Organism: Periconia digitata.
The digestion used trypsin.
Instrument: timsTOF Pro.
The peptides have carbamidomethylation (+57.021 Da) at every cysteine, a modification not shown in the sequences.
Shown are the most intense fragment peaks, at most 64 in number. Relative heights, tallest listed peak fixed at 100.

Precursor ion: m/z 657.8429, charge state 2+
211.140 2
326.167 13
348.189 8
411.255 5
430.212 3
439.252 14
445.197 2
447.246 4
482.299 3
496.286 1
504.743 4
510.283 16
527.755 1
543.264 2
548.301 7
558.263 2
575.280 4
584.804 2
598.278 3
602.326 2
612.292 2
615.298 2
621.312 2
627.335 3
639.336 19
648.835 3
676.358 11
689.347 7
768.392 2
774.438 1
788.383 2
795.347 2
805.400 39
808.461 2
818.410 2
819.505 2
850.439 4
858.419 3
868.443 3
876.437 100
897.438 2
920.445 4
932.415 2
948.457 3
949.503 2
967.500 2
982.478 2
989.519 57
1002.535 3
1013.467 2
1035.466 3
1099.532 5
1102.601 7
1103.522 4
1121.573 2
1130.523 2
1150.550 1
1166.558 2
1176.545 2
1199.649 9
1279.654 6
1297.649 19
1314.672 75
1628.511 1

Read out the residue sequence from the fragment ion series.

Precursor: m/z 657.8429; charge: 2+; neutral mass: 1313.671 Da.

y series (read from the C-terminus; start 19.018, water plus a proton):
y? 348.189: +329.171 = residues not identified by this step
y? 447.246: +99.057 = V
y? 548.301: +101.055 = T
y? 676.358: +128.057 = Q
y? 805.400: +129.042 = E
y? 876.437: +71.037 = A
y? 989.519: +113.082 = L/I
y? 1102.601: +113.082 = L/I
y? 1199.649: +97.048 = P
From the final y ion to the whole peptide (MH+): 115.03 = D

b ladder (N-terminus first), start = proton (1.007):
b? 326.167: +325.160 = residues not identified by this step
b? 439.252: +113.085 = L/I
b? 510.283: +71.031 = A
b? 639.336: +129.053 = E
b? 868.443: +229.107 = a gap that could be Q + T
b? 967.500: +99.057 = V
Remainder from the last b ion to MH+ minus water: 329.17 = residues not identified by this step

Sequence with mass gaps: DPLLAEQTV[gap 329.171]. Any L could be I.

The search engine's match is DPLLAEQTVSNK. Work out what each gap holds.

329.171: SNK, 329.170 by calculation
The peptide's calculated mass is 1313.683 Da.

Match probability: 0.99
Marked peaks: 876.437 (y8), 989.519 (y9), 805.400 (y7), 639.336 (b6), 510.283 (b5), 439.252 (b4), 326.167 (b3), 676.358 (y6), 1199.649 (y11), 348.189 (y3), 548.301 (y5), 1102.601 (y10), 411.255 (a4), 447.246 (y4), 648.835 (p-H2O^2), 868.443 (b8), 858.419 (y8-H2O), 430.212 (y8-NH3^2), 788.383 (y7-NH3), 949.503 (b9-H2O), 621.312 (b6-H2O), 967.500 (b9), 1150.550 (b11-H2O)